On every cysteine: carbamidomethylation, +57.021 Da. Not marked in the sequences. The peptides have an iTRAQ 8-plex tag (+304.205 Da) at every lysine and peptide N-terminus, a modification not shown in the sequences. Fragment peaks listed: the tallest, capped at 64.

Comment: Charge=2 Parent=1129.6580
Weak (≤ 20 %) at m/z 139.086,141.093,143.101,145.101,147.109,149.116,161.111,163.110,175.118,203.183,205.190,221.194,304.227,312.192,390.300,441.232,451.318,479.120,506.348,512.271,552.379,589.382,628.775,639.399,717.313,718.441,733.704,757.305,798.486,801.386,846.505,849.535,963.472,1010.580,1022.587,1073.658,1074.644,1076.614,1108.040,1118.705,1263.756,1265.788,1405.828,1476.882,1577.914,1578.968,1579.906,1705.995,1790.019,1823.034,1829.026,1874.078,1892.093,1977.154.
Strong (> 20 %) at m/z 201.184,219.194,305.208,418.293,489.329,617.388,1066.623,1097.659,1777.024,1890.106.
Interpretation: IAQTAGM(ox)FIRPLSTK
Confidence in the match: very high
Competing matches: none found
Mods: oxidation on M7 | Chemical formula: C87[13C]14H172N26[15N]2O27S | Monoisotopic mass: 2257.3078 Da | Bonds covered: 10 of 14 | Source protein: ABC transporter domain-containing protein (PHATRDRAFT_27838, B7G0T6) | Position in protein: 849-863 | Neutral mass: 2257.301 Da
Assigned peaks: y(1) (451.318) | y(3) (639.399) | y(5) (849.535) | y(7) (1118.705) | y(8) (1265.788) | b(1) (418.293) | b(2) (489.329) | b(3) (617.388) | b(4) (718.441) | b(6) (846.505) | y(11)-64 (1476.882) | y(13)-64 (1705.995) | y(14)-64 (1777.024) | y(14)-18 (1823.034) | b(14)-18 (1790.019) | a(1) (390.300) | precursor-64^2+ (1097.659)

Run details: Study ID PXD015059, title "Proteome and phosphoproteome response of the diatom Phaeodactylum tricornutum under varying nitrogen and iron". Sample organism: Phaeodactylum tricornutum. Conditions of this sample: material: cells. The digestion used trypsin. Spectra were acquired on LTQ Orbitrap Velos.